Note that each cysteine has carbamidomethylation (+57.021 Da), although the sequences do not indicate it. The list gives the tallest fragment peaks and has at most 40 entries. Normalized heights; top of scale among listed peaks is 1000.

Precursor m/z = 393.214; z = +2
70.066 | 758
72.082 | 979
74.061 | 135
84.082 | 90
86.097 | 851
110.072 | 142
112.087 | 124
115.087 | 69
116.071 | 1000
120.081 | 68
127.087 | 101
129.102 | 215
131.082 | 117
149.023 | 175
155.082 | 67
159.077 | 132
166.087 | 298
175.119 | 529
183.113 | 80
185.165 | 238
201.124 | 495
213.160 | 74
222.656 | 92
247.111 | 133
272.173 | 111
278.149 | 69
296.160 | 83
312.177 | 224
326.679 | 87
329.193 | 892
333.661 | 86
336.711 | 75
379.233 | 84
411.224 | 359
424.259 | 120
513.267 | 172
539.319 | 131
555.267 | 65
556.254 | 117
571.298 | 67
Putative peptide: VM(ox)KPPTP, strong
Formula: C35H60N8O10S | Intensity explained: 41% | Protein: Serine O-acetyltransferase (FRAAL6257, Q0RCE5) | Location: 227-233 | Protein's organism: Frankia alni
Fragment annotation: y1 (116.07), imm. V (72.08), imm. P (70.07), y4 (411.22), imm. T (74.06), b2 (247.11), y5 (539.32), int. KPPT (424.26), imm. K-NH3 (84.08), b6-H2O++ (326.68), y3-H2O (296.16), b2-CH4SO (183.11)

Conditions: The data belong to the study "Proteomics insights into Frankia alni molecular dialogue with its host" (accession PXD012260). Species: Frankia alni ACN14a. Protease used: trypsin. Acquisition was done on Q Exactive.